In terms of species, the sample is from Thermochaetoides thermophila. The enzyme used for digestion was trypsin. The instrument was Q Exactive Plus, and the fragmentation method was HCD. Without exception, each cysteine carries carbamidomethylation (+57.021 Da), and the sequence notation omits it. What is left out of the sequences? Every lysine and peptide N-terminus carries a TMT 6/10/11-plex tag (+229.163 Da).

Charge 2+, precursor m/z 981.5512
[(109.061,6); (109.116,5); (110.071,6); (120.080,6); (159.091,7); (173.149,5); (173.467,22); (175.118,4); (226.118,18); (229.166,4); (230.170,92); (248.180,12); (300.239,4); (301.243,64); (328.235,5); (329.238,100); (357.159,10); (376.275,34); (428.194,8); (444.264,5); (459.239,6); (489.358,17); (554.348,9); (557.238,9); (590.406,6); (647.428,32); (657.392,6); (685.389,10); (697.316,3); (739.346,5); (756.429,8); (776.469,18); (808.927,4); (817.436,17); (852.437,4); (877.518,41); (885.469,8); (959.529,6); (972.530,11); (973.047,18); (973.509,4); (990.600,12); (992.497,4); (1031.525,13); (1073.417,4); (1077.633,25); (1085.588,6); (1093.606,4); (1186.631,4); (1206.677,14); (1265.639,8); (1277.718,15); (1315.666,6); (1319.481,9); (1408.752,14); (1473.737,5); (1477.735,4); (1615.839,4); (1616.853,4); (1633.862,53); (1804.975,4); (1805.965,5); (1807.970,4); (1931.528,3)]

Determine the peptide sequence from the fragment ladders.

Precursor m/z 981.5512 at 2+ works out to 1961.088 Da neutral mass.

y ions in order from the C-terminus, measured from water plus a proton (19.018):
y1 376.275: +357.257 = K(+229.16)
y2 489.358: +113.083 = L/I
y3 590.406: +101.048 = T
y4 647.428: +57.022 = G
y5 776.469: +129.041 = E
y6 877.518: +101.049 = T
y7 990.600: +113.082 = L/I
y8 1077.633: +87.033 = S
y9 1206.677: +129.044 = E
y10 1277.718: +71.041 = A
y11 1408.752: +131.034 = M
y13 1633.862: +225.110 = possibly P + Q
What remains between the final y ion and the whole peptide (MH+)? 328.23 = V with the terminal +229.16

b series, reading in from the N-terminus, initial value a proton (1.007):
b1 329.238: +328.231 = V with the terminal +229.16
b3 554.348: +225.110 = possibly P + Q
b4 685.389: +131.041 = M
b5 756.429: +71.040 = A
b6 885.469: +129.040 = E
b8 1085.588: +200.119 = possibly L/I + S, or T + V
b9 1186.631: +101.043 = T
b10 1315.666: +129.035 = E
b12 1473.737: +158.071 = possibly A + S, or G + T
Gap between the last b ion and the whole peptide (MH+, less water): 470.35 = possibly K(+229.16) + L/I

Partial sequence: V[gap 225.110]MAESLTEGTLK. L is written for L/I.

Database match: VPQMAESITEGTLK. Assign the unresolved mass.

225.110 = PQ (calculated 225.111)
Total: 1961.091 Da calculated, 1961.088 Da from the precursor.

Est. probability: 99%
Peaks accounted for: {"int. PQ": 226.118, "whole tag": 230.170, "a1": 301.243, "b1": 329.238, "int. PQM": 357.159, "y1": 376.275, "int. PQMA": 428.194, "y2": 489.358, "b3": 554.348, "int. PQMAE": 557.238, "y3": 590.406, "y4": 647.428, "a4": 657.392, "b4": 685.389, "b5": 756.429, "y5": 776.469, "y13-NH3++": 808.927, "y13++": 817.436, "y6": 877.518, "b6": 885.469, "y7": 990.600, "y8": 1077.633, "b8": 1085.588, "b9": 1186.631, "y9": 1206.677, "y10": 1277.718, "b10": 1315.666, "y11": 1408.752, "b12": 1473.737, "y13-H2O": 1615.839, "y13-H2O isotope": 1616.853, "y13": 1633.862}